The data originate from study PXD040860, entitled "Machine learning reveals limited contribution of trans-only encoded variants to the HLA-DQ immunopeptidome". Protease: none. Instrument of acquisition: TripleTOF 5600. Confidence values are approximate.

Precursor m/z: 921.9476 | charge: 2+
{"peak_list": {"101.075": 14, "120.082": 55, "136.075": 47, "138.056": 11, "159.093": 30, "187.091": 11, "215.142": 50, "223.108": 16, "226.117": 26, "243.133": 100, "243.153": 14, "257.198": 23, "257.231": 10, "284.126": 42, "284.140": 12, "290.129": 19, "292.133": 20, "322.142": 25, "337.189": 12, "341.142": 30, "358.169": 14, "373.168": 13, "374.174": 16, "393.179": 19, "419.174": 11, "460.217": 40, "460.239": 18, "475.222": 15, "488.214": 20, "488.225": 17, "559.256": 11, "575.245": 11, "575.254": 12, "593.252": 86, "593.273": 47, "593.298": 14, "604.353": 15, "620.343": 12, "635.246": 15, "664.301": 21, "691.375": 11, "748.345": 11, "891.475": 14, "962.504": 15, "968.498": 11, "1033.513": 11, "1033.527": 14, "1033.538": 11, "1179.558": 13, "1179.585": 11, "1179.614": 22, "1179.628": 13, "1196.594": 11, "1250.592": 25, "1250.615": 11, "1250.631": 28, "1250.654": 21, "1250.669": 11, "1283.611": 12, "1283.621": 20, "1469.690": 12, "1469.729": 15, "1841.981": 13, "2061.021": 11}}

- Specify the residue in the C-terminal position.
  Serine, symbol S.

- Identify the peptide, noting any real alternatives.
  IEMWSYAAKVAPADGFS
Reliability: 99%
Alternative assignments: -

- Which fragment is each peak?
  593.252 y6
664.301 y7
962.504 y10
1033.527 y11
1196.594 y12
1283.621 y13
1469.690 y14
243.133 b2
374.174 b3
1179.585 b10
1250.631 b11
292.133 y3-18
575.245 y6-18
1179.558 y12-17
215.142 a2
284.126 int PAD
322.142 int SYA
393.179 int SYAA
488.214 int PADGF
120.082 imm. F
136.075 imm. Y
159.093 imm. W